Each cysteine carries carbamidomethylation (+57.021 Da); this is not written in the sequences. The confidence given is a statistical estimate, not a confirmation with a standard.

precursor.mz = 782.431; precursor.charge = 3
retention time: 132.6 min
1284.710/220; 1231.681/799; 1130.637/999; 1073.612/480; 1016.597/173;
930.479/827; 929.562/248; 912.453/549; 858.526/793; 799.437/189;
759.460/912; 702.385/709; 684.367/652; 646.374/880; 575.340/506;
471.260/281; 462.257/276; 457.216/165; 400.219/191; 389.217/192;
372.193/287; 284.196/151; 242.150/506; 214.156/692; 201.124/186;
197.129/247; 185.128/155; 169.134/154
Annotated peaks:
y12	1130.637
y7	759.460
y6	646.374
b8	930.479
y13	1231.681
y8	858.526
b6	702.385
a2	214.156
b6-H2O	684.367
b8-H2O	912.453
b2	242.150
y5	575.340
y11	1073.612
b3-NH3	372.193
b4-NH3	471.260
y4	462.257
y9	929.562
y14-H2O	1284.710
b3	389.217
b7	799.437
internal-SL	201.124
y10	1016.597
internal-LA	185.128
internal-AVL	284.196
Sequence: QIFVVDPMLATGGSAVLAIDSLK (almost certain)
Modifications: none | Monoisotopic mass: 2344.2712 Da | Matched intensity: 94% | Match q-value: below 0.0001 | Order not shown by the fragments: Q1-I2, V4-D6, L9-A10, D20-K23

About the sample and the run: Sample from Streptococcus mutans serotype C. Sample conditions: material: cytoplasmic membrane; medium: Terleckyj defined medium; genotype: sfp deletion. The enzyme used for digestion was trypsin. Acquisition was done on Q Exactive HF.